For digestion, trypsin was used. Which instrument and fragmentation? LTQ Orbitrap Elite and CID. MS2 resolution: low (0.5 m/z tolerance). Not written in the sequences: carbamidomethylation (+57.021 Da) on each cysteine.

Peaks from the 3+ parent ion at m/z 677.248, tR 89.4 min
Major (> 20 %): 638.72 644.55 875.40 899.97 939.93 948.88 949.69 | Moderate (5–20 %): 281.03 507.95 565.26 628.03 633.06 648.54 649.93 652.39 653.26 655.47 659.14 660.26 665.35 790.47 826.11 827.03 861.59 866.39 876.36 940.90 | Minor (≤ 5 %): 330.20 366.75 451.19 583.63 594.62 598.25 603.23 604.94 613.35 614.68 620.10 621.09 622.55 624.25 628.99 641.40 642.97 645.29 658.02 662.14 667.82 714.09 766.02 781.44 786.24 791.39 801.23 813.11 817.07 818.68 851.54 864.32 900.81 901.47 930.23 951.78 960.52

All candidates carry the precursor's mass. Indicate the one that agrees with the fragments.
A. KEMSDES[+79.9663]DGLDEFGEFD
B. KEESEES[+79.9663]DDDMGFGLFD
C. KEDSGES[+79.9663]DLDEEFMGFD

Option B. Counting the matched b and y ions gives 5 for A, 15 for B and 6 for C.

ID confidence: 85%
Alternatives: KEES[+79.9663]EESDDDMGFGLFD - 10%
Peak annotations under the best match: 948.88 = b16²⁺ | 875.40 = b15²⁺ | 644.55 = prec-H3PO4³⁺ | 899.97 = b16-H3PO4²⁺ | 939.93 = b16-H2O²⁺ | 866.39 = b15-H2O²⁺ | 790.47 = b13²⁺ | 281.03 = y2 | 603.23 = b5 | 451.19 = y4 | 667.82 = b12-H3PO4²⁺ | 598.25 = y5 | 786.24 = y7 | 801.23 = b7-H3PO4 | 901.47 = y8